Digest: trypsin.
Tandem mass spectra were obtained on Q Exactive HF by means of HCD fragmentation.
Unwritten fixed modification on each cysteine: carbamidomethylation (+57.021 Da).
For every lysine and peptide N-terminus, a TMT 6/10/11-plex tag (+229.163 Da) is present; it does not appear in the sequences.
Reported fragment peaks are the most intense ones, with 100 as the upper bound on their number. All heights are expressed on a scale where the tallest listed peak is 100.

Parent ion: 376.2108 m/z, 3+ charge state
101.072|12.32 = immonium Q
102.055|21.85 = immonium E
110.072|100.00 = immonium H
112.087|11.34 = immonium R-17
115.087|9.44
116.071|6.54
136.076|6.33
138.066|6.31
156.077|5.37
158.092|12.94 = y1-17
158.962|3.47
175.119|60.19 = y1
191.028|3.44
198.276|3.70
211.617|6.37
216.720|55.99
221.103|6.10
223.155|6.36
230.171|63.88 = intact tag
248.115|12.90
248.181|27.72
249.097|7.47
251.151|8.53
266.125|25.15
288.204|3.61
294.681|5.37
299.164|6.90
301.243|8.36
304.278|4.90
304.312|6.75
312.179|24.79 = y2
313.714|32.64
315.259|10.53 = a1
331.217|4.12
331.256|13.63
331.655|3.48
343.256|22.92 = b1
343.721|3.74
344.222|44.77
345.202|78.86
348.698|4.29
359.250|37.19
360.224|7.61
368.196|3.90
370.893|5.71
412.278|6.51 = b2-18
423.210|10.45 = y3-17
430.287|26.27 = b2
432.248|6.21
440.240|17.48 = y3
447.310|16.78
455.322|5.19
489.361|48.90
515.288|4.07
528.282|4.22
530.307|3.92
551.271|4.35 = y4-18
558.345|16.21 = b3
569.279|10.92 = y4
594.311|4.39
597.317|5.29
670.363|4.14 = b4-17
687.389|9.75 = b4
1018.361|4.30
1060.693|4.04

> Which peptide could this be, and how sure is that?
LSQEQHR
Posterior probability: 0.99